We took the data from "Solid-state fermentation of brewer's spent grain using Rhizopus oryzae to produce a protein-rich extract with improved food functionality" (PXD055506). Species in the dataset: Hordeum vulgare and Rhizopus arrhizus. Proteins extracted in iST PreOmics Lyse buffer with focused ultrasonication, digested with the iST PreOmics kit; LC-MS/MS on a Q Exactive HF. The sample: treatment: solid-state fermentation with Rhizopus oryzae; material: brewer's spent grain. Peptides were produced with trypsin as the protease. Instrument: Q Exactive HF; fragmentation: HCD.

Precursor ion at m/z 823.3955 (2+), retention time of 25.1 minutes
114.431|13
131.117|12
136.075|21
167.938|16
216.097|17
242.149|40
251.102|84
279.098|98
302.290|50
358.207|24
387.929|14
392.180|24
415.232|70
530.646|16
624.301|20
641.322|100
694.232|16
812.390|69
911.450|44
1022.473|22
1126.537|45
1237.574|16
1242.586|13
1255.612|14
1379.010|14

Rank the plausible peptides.
DYLQSQVGNPEGPNK
ID confidence: 99%
Other candidates: none in contention

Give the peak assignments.
136.075 is immonium Y, 216.097 is int(QS), 242.149 is int(LQ), 251.102 is a2, 279.098 is b2, 358.207 is y3, 392.180 is b3, 415.232 is y4, 624.301 is y6-NH3, 641.322 is y6, 812.390 is y8, 911.450 is y9, 1022.473 is y10-NH3, 1126.537 is y11, 1237.574 is y12-NH3

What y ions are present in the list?
y3, y4, y6, y8, y9 and y11.

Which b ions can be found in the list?
b2 and b3.

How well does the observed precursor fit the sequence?
The computed m/z is 823.3945; the error is therefore +1.3 ppm.

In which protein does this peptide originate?
fructose-bisphosphate aldolase (G6F64_000808, A0A9P7BXV5, Rhizopus oryzae), residues 308 to 322; it is shared, with other genes numbering 7.